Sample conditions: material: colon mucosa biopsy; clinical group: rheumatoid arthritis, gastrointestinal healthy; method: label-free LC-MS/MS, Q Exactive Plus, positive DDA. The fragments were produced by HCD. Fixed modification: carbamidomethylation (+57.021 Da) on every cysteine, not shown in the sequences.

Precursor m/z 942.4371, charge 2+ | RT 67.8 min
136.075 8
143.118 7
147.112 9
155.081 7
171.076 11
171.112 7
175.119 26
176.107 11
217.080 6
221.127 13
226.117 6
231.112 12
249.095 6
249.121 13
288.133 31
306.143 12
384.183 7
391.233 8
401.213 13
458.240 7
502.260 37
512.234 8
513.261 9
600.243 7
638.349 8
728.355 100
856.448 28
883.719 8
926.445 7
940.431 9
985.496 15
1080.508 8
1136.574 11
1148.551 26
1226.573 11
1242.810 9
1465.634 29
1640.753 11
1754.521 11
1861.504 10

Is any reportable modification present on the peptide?
No, none to report.

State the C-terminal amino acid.
The residue is arginine (R).

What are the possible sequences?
{"FTGIDSDYEKPETPER": "99%"}

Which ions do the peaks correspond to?
728.355 [y6], 502.260 [y4], 288.133 [b3-H2O], 1465.634 [y12], 856.448 [y7], 1148.551 [y9], 175.119 [y1], 985.496 [y8], 401.213 [y3], 221.127 [a2], 249.121 [b2], 306.143 [b3], 231.112 [b2-H2O], 136.075 [Imm-Y], 171.112 [internal GI], 143.118 [internal GI-CO], 384.183 [y3-NH3]

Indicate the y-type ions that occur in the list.
y1, y3, y4, y6, y7, y8, y9 and y12.

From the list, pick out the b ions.
b2 and b3.

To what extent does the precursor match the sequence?
Calculation gives m/z 942.4365, hence an error of +0.6 ppm.

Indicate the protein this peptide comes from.
Bifunctional 3'-phosphoadenosine 5'-phosphosulfate synthase 2 (PAPSS2, O95340), residues 175 to 190.